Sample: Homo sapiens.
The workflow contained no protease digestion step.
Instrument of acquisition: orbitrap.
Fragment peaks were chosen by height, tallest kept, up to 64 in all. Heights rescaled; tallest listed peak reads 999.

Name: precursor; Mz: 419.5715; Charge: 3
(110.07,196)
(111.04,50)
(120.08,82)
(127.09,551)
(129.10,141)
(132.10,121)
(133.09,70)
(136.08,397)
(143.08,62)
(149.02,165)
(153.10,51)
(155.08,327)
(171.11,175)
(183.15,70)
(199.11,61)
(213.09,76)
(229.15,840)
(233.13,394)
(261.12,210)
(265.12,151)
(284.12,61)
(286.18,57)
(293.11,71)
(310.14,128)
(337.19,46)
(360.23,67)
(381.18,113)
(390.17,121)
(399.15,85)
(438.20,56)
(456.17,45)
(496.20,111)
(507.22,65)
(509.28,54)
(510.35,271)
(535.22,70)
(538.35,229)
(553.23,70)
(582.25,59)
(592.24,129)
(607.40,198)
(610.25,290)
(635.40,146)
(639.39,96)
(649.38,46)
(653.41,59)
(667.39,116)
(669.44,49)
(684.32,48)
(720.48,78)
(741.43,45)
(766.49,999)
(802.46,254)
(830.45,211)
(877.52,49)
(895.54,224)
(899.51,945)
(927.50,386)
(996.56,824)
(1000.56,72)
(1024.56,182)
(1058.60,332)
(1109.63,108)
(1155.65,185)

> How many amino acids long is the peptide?
Its length is 11 residues.

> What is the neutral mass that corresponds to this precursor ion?
It is 1255.693 Da, since (m/z − 1.00728) × 3 gives that value.

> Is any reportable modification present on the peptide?
None to report.

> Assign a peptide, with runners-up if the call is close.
{"TPYEPKRGVPL": 0.99}

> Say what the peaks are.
{"132.10": "y1", "136.08": "immonium Y", "171.11": "a2", "199.11": "b2", "229.15": "y2", "390.17": "int. PYE", "538.35": "int. PKRGV", "635.40": "int. PKRGVP", "669.44": "y6", "766.49": "y7", "877.52": "y8-H2O", "895.54": "y8", "1058.60": "y9", "1155.65": "y10"}

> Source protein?
Dihydropyrimidine dehydrogenase [NADP(+)] (DPYD, Q12882), residues 1009 to 1019.

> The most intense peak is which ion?
The peak at m/z 766.49 is the ion y7, which here means the last 7 residues (PKRGVPL), charge 1+.

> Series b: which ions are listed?
b2.